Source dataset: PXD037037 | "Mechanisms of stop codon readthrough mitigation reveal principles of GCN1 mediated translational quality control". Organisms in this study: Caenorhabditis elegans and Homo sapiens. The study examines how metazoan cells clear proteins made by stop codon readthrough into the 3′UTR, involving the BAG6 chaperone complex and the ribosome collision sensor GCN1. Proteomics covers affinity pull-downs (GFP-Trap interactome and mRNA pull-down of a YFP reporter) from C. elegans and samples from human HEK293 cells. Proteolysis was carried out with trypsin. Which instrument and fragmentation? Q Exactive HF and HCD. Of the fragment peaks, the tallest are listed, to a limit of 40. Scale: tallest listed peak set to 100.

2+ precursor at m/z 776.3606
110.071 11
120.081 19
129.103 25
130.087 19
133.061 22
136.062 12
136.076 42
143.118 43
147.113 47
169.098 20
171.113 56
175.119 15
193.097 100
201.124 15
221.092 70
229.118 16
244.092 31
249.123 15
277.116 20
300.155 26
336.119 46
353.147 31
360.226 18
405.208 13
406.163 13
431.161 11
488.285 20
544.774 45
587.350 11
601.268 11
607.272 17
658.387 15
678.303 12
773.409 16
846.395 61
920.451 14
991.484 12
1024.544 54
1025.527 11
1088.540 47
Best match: GYDQPAM(ox)DAVQNVK (0.99)
Organism: Caenorhabditis elegans
Measured neutral mass: 1550.707 Da
What each peak is: a2 193.097, b2 221.092, int AV 171.113, y10-CH4SO 1024.544, y10 1088.540, y1 147.113, b3 336.119, y10^2 544.774, int AV-CO 143.118, imm(Y) 136.076, int DQ 244.092, y1-H2O 129.103, int PA 169.098, y4 488.285, y1-NH3 130.087, y3 360.226, y7 773.409, y6 658.387, y8 920.451, y9 991.484, y5 587.350, int PAM(ox)DAV 601.268, int PAM(ox)D 431.161